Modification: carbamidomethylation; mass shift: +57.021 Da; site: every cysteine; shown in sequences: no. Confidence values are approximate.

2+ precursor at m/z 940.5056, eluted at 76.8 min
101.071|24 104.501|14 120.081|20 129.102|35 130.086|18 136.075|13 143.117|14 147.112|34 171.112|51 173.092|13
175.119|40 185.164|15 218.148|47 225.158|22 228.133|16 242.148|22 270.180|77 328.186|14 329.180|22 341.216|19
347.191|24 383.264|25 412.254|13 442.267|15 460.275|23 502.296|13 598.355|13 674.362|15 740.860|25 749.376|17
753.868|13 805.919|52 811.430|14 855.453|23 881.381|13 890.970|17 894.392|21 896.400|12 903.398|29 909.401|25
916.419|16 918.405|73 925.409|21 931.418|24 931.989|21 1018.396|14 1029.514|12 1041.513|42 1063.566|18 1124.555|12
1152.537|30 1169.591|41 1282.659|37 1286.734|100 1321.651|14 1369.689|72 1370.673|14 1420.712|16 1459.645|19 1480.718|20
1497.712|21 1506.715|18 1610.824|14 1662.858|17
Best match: VAVLQSLQTEHDVLEAK
How sure: 99%
PTMs: none
Molecular formula: C82H138N22O28
Calculated mass: 1879.0051 Da
Error: -4.5 ppm
Share of listed intensity explained: 56%
Backbone bonds with an ion: 13 of 16
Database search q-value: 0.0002
Neutral mass: 1878.997 Da
Identified fragments:
147.11,y1
218.15,y2
347.19,y3
460.28,y4
674.36,y6
811.43,y7
1041.51,y9
1282.66,y11
1369.69,y12
749.38,y13++
1610.82,y14
805.92,y14++
855.45,y15++
890.97,y16++
171.11,b2
270.18,b3
383.26,b4
598.36,b6
1662.86,b15
129.10,y1-H2O
130.09,y1-NH3
329.18,y3-H2O
442.27,y4-H2O
1152.54,y10-NH3
1480.72,y13-NH3
740.86,y13-NH3++
143.12,a2
931.99,prec-NH3++
242.15,internal-LQ
328.19,internal-DVL
341.22,internal-VLQ
412.25,internal-AVLQ
101.07,immonium Q

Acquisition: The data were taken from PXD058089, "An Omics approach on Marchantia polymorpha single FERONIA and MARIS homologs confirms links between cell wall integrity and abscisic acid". The material is from Marchantia polymorpha. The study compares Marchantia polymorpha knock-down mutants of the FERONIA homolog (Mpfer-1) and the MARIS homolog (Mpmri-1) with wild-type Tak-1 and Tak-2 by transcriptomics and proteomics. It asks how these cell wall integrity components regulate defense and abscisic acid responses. The sample: run type: fraction series; material: thallus with rhizoids; pooled conditions: Tak-1, Tak-2, Mpfer-1, Mpmri-1; extract: strong cation exchange fractionation; fraction: SCX fraction 6. Digestion: trypsin. The fragmentation method was HCD, and the measurements were made on Q Exactive Plus.